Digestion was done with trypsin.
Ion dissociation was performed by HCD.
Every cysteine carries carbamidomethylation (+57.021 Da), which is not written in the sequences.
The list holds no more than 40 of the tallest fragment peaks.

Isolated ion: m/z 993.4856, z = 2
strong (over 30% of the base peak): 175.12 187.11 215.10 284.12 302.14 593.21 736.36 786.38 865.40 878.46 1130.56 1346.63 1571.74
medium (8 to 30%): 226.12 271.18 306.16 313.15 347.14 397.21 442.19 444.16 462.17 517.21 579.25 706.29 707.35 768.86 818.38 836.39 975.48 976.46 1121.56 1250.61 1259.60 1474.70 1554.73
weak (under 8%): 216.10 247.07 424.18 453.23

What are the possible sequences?
DVSLPQSEHKEPWFMR, probability 99%

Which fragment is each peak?
y1 175.12, a2 187.11, b2 215.10, int(QS) 216.10, int(PQ) 226.12, b3-H2O 284.12, b3 302.14, y2 306.16, int(PQS) 313.15, b4-H2O 397.21, int(PQSE) 442.19, y3 453.23, int(PQSEH) 579.25, int(PQSEHK) 707.35, y5 736.36, y12²⁺ 786.38, y6 865.40, b10 1121.56, y8 1130.56, b11 1250.61, y9 1259.60, y10 1346.63, y11 1474.70, y12-NH3 1554.73, y12 1571.74